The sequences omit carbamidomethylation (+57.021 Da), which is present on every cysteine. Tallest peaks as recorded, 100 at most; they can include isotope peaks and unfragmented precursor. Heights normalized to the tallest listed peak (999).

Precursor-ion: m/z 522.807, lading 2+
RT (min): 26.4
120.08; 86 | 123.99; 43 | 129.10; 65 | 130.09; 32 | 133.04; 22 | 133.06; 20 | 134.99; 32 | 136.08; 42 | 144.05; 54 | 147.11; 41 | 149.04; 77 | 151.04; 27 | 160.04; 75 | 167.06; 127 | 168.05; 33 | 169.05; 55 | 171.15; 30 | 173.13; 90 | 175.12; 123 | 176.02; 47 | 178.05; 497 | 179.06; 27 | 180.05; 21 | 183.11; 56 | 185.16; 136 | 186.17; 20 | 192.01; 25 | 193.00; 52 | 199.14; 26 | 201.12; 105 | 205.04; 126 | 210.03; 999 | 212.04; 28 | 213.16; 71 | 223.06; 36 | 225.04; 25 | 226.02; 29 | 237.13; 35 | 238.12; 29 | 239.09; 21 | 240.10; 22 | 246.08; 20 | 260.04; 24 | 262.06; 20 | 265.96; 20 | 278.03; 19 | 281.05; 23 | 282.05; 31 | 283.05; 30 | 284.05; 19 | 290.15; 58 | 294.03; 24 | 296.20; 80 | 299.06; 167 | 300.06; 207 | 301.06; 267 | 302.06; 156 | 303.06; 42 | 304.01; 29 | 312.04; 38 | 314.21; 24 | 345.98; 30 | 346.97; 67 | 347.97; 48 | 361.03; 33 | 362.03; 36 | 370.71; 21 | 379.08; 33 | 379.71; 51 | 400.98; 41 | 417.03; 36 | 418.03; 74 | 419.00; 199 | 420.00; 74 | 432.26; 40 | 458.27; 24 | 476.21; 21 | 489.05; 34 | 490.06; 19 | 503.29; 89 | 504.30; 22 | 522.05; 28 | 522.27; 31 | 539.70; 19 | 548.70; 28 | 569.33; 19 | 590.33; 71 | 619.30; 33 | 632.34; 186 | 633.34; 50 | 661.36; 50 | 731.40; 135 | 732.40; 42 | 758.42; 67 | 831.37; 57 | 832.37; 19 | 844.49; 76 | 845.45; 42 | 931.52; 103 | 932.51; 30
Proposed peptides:
1) ISLVEAGVTR	99%
Theoretical neutral mass: 1043.5975 Da
Explained intensity: 17%
Bonds covered: 7 of 9
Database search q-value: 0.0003
Protein: D-ribitol-5-phosphate cytidylyltransferase (CRPPA, A4D126)
Protein positions: 117-126
Order not shown by the fragments: G7-T9
Fragment matches:
a(2) 173.13
y(1) 175.12
b(2)-H2O 183.11
b(2) 201.12
b(3)-H2O 296.20
b(3) 314.21
y(4) 432.26
y(5) 503.29
y(5) isotope 504.30
y(6) 632.34
y(6) isotope 633.34
y(7) 731.40
y(8) 844.49
y(9) 931.52
Probable co-eluting peptide: LSSPATLNSR/2 at m/z 523.29, with y(5) 590.33, y(6) 661.36, y(7) 758.42, y(8) 845.45

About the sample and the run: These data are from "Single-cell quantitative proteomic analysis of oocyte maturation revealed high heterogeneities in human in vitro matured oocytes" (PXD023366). The sample was obtained from Homo sapiens. Conditions of this sample: material: oocyte (single cell); time: metaphase II; treatment: in vitro maturation. Proteolysis was carried out with trypsin. Data were collected with HCD fragmentation on Q Exactive HF.